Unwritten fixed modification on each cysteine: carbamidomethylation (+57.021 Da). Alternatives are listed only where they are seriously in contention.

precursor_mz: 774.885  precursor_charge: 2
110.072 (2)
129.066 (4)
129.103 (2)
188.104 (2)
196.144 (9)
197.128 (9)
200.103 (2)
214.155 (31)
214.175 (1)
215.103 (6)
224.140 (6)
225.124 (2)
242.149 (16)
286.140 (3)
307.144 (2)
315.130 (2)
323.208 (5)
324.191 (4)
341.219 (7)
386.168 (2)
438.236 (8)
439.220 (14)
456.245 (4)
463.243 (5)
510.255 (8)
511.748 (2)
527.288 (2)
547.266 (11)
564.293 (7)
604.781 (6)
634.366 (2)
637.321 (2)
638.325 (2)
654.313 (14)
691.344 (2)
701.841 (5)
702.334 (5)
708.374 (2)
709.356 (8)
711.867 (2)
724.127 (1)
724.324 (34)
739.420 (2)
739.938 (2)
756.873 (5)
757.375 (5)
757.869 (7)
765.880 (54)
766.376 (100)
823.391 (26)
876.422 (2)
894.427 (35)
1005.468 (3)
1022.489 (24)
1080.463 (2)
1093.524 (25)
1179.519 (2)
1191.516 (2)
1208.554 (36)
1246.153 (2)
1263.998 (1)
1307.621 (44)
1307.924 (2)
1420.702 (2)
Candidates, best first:
1. QIVDAQAVCTRCK (99%)
PTMs: only the fixed ones
Chemical formula: C62H109N21O21S2
Share of listed intensity explained: 88%
Backbone bonds with an ion: 11 of 12
Species: Homo sapiens
Measured neutral mass: 1547.755 Da
Order not fixed by the main ion series: C12-K13
Peak assignments: 129.103 [y_1-H2O+] | 200.103 [internal AQ] | 214.155 [a_2+] | 215.103 [internal VD] | 224.140 [b_2-H2O+] | 225.124 [b_2-NH3+] | 242.149 [b_2+] | 286.140 [internal VDA] | 307.144 [y_2+] | 315.130 [internal DAQ] | 323.208 [b_3-H2O+] | 324.191 [b_3-NH3+] | 341.219 [b_3+] | 386.168 [internal DAQA] | 438.236 [b_4-H2O+] | 439.220 [b_4-NH3+] | 456.245 [b_4+] | 463.243 [y_3+] | 510.255 [b_5-NH3+] | 511.748 [y_8++] | 527.288 [b_5+] | 547.266 [y_9++] | 564.293 [y_4+] | 604.781 [y_10++] | 654.313 [y_11++] | 708.374 [b_7-H2O+] | 709.356 [b_7-NH3+] | 724.324 [y_5+] | 765.880 [prec-H2O++] | 766.376 [prec-NH3++] | 823.391 [y_6+] | 876.422 [y_7-H2O+] | 894.427 [y_7+] | 1005.468 [y_8-NH3+] | 1022.489 [y_8+] | 1093.524 [y_9+] | 1191.516 [y_10-NH3+] | 1208.554 [y_10+] | 1307.621 [y_11+] | 1420.702 [y_12+]

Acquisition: Biological source: Homo sapiens. Conditions of this sample: strain: U2OS; treatment: untreated; time: 0 h; extract: His10-SUMO-2 conjugate purification (denaturing). Peptides were produced with trypsin as the protease. The experiment used HCD for fragmentation.